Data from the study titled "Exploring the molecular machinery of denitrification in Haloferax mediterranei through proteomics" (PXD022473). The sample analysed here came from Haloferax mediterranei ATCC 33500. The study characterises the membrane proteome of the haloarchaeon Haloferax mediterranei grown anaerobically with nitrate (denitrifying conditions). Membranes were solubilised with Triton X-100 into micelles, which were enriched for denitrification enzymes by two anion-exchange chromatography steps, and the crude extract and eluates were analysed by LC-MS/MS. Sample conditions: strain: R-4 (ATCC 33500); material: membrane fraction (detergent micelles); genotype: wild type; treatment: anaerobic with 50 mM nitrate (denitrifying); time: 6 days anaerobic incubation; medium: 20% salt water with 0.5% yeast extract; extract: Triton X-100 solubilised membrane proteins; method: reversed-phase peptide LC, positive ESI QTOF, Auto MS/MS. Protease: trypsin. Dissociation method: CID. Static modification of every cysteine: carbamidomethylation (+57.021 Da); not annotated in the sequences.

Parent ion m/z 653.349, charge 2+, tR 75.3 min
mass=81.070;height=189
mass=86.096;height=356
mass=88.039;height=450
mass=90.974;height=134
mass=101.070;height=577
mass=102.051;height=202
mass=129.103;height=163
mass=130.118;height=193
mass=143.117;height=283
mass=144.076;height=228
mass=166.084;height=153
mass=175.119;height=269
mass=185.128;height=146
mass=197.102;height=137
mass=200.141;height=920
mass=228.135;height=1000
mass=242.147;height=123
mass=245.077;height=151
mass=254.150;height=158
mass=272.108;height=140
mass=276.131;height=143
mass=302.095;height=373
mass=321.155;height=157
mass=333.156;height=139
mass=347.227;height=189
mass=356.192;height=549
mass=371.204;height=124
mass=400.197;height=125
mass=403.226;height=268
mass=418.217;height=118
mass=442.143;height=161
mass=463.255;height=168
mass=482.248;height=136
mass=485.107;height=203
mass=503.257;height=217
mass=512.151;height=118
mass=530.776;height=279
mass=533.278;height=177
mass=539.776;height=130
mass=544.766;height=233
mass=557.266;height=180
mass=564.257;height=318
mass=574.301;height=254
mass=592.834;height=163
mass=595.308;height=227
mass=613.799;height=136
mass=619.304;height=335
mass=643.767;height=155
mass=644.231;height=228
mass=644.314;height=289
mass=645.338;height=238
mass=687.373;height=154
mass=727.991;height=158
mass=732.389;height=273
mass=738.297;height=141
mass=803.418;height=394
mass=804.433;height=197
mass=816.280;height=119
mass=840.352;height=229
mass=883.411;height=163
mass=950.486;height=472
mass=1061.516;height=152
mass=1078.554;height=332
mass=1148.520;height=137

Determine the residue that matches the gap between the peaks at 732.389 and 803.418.
The spacing of 71.029 matches alanine (A), whose residue mass is 71.037.

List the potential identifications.
NLQFALSEIDR
Est. probability: 90%

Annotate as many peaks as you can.
- y1, 175.119
- y3, 403.226
- y5, 619.304
- y6, 732.389
- y7, 803.418
- y8, 950.486
- y9, 1078.554
- y9++, 539.776
- b2, 228.135
- b3, 356.192
- b4, 503.257
- b5, 574.301
- b6, 687.373
- y9-NH3, 1061.516
- y9-H2O++, 530.776
- b5-NH3, 557.266
- a2, 200.141
- internal-AL, 185.128
- internal-LQ, 242.147
- internal-QF, 276.131
- imm(L/I), 86.096
- imm(D), 88.039
- imm(Q), 101.070

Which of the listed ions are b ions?
b2, b3, b4, b5 and b6.